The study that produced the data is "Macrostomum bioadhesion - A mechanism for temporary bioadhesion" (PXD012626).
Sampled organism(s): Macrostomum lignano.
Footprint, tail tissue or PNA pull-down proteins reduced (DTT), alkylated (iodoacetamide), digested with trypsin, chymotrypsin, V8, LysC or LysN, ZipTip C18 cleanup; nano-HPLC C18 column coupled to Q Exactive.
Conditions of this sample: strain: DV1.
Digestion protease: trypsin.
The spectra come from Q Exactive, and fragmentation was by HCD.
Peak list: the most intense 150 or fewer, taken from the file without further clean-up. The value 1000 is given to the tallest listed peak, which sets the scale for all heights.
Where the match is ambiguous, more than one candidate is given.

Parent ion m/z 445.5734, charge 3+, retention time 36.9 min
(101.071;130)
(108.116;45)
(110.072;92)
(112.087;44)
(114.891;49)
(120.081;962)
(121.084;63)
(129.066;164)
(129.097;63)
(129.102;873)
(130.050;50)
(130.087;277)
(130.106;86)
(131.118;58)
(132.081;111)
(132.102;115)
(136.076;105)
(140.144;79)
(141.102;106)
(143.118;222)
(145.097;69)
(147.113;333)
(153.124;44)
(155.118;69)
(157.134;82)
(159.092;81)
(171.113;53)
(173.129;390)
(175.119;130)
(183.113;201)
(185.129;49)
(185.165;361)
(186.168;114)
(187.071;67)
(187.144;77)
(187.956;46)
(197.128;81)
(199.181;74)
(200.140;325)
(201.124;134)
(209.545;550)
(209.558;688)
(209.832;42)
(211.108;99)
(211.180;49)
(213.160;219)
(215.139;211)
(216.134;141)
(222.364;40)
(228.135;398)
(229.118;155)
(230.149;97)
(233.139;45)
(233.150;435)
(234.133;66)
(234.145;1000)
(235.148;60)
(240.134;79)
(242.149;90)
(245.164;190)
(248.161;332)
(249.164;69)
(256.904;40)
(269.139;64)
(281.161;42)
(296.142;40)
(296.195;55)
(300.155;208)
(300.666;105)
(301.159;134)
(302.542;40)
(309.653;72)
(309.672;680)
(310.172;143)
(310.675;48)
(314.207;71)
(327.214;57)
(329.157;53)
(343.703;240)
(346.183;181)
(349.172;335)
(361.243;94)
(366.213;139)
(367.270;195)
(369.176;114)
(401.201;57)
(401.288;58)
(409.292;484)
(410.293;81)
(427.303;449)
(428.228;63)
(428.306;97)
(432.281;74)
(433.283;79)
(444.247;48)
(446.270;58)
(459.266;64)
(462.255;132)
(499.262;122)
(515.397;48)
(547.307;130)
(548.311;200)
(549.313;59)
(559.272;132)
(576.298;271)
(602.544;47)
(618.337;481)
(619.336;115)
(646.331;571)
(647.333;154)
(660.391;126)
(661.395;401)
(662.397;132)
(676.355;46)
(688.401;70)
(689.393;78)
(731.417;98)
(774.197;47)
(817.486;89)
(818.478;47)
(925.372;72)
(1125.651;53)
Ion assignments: 147.11 -> y1 | 234.15 -> y2 | 349.17 -> y3 | 462.26 -> y4 | 576.30 -> y5 | 171.11 -> b2 | 327.21 -> b3 | 499.26 -> b5 | 646.33 -> b6 | 129.10 -> y1-H2O | 130.09 -> y1-NH3 | 216.13 -> y2-H2O | 444.25 -> y4-H2O | 559.27 -> y5-NH3 | 428.23 -> b8-H2O++ | 143.12 -> a2 | 618.34 -> a6 | 329.16 -> int. RDG | 112.09 -> imm. R-NH3 | 120.08 -> imm. F | 121.08 -> imm. F iso1 | 130.11 -> y1-H2O iso1 | 235.15 -> y2 iso1 | 619.34 -> a6 iso1 | 647.33 -> b6 iso1
Peptide call: GIRDGFLNLDSK (secure)
PTMs: none | Intensity explained: 33% | Cleavages seen: 9 of 11 | Measured neutral mass: 1333.698 Da
Apparently also in the isolation window: AGVLDALTK/2 at m/z 444.26, with 129.07 -> b2 | 228.14 -> b3 | 248.16 -> y2 | 361.24 -> y3 | 432.28 -> y4 | 547.31 -> y5 | 660.39 -> y6